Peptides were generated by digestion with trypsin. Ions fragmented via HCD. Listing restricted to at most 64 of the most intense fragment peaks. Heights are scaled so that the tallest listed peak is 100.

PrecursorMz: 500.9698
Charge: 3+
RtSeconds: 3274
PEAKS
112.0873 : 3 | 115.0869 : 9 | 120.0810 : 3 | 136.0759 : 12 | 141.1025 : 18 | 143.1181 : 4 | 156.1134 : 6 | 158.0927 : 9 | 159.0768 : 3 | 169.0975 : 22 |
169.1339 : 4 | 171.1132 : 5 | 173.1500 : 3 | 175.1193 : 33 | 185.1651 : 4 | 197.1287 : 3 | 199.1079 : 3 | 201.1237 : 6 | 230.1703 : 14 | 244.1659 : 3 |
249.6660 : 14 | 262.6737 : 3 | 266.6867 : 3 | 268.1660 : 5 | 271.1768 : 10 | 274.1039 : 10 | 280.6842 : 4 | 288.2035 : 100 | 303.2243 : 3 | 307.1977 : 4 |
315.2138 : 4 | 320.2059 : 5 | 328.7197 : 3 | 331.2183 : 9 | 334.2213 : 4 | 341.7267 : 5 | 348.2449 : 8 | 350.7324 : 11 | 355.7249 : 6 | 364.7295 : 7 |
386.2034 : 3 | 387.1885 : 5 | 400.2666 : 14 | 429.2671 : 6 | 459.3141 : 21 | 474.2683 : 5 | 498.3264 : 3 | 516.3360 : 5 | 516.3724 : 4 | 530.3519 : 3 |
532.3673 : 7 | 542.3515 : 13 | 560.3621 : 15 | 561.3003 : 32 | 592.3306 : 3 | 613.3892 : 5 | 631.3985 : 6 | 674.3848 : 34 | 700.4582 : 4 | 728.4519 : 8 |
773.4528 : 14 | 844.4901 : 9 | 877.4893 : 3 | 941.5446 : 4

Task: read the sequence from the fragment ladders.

With a charge of 3+, the precursor at m/z 500.9698 amounts to 1499.888 Da as a neutral molecule.

With water plus a proton (19.018) as the starting point, the y ladder from the C-terminus reads:
y1 175.1193: +156.1015 = R
y2 288.2035: +113.0842 = L/I
y? 474.2683: +186.0648 = a gap that may be W, or A + D, or E + G (this step gives no order)
y? 561.3003: +87.0320 = S
y? 674.3848: +113.0845 = L/I
y? 773.4528: +99.0680 = V
y? 844.4901: +71.0373 = A
y? 941.5446: +97.0545 = P
Subtract the last y ion from the whole peptide (MH+): 559.35 = an open gap

b-ion ladder, read starting at the N-terminus, from a single proton (1.007):
b2 459.3141: +458.3068 = a gap that may be K(+229.16) + T (this step gives no order)
b3 560.3621: +101.0480 = T
b5 728.4519: +168.0898 = a gap that may be A + P (this step gives no order)

Partial sequence: [458.3068]TPAVLS[186.0648]LR. Leu and Ile weigh the same, so both are written L.

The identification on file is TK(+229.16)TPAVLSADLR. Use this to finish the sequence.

TK(+229.16) weighs 458.306, for the gap of 458.3068.
AD weighs 186.064, for the gap of 186.0648.
Its calculated mass is 1499.887 Da, and the precursor gives 1499.888.

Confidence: 99%
Identified fragments: 112.0873: R-NH3 immonium | 141.1025: internal PA-CO | 143.1181: internal AV-CO | 158.0927: y1-NH3 | 159.0768: internal SA | 169.0975: internal PA | 171.1132: internal AV | 175.1193: y1 | 199.1079: internal TP | 201.1237: internal LS | 230.1703: intact tag | 268.1660: internal PAV | 271.1768: y2-NH3 | 274.1039: internal SAD | 280.6842: b3^2 | 288.2035: y2 | 320.2059: b4-H2O^2 | 355.7249: b5-H2O^2 | 364.7295: b5^2 | 386.2034: y3-NH3 | 387.1885: internal LSAD | 459.3141: b2 | 474.2683: y4 | 532.3673: a3 | 542.3515: b3-H2O | 560.3621: b3 | 561.3003: y5 | 674.3848: y6 | 700.4582: a5 | 728.4519: b5 | 773.4528: y7 | 844.4901: y8 | 941.5446: y9